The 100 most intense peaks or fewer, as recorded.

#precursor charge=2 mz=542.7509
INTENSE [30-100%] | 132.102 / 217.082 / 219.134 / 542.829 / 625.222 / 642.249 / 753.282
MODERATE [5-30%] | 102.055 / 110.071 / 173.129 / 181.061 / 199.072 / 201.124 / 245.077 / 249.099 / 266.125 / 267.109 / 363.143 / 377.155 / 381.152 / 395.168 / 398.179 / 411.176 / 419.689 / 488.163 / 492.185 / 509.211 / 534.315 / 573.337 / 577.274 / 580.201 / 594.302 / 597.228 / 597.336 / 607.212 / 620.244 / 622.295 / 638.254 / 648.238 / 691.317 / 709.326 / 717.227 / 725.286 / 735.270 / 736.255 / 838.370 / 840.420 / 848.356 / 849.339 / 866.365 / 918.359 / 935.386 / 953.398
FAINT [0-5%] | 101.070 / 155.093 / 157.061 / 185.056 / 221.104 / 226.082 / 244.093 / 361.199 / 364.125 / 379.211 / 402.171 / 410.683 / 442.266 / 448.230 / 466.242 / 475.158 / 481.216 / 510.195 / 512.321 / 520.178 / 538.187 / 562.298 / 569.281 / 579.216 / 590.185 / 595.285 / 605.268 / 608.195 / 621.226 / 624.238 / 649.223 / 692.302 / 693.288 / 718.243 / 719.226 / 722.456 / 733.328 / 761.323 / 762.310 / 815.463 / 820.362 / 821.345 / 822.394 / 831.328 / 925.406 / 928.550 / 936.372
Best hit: DENEHQLSL - confident
Modifications: none; Explained intensity: 63%; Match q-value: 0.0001; Species: Homo sapiens; Precursor neutral mass: 1083.487 Da
Fragment ions:
132.102	y1 +L
219.134	y2 +S
597.336	y5 +HQL
840.420	y7 +NE
245.077	b2 +DE
488.163	b4 +NE
625.222	b5 +H
753.282	b6 +Q
866.365	b7 +L
953.398	b8 +S
201.124	y2-H2O
442.266	y4-H2O
607.212	b5-H2O
608.195	b5-NH3
735.270	b6-H2O
736.255	b6-NH3
848.356	b7-H2O
849.339	b7-NH3
935.386	b8-H2O
936.372	b8-NH3
217.082	a2
597.228	a5
725.286	a6
838.370	a7
925.406	a8
226.082	internal EN-H2O
244.093	internal EN
249.099	internal EH-H2O
266.125	internal HQ
267.109	internal EH
363.143	internal NEH-H2O
377.155	internal EHQ-H2O
379.211	internal HQL
381.152	internal NEH
395.168	internal EHQ
466.242	internal HQLS
509.211	internal NEHQ
510.195	internal ENEH
101.070	immonium Q
102.055	immonium E
110.071	immonium H

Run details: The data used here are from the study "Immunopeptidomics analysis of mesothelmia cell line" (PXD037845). Species of origin: Homo sapiens. Protease: none. Mass spectrometer: Orbitrap Fusion.